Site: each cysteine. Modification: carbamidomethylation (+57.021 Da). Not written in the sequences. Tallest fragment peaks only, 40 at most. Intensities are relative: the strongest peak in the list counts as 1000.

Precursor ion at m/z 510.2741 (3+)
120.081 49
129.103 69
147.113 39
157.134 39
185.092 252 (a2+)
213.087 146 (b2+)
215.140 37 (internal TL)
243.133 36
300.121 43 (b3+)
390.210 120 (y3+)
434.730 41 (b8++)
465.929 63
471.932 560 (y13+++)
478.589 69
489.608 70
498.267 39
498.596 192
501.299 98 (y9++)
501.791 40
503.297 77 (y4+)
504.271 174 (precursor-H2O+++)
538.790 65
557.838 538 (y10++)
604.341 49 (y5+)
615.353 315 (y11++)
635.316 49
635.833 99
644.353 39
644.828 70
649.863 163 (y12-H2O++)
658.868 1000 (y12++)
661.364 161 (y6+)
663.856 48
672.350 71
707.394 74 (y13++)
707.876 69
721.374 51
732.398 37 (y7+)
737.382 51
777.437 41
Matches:
  DPSDIRLAGTLQSR [almost certain]
Modifications: none
Calculated monoisotopic mass: 1527.8005 Da
Precursor error: -0.0 ppm
Cleavages seen: 10 of 13
Stretches of unproven order: R6-L7, Q12-R14

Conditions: Conditions of this sample: run type: standard. Fragmentation used: HCD. Origin: chemical peptide synthesis.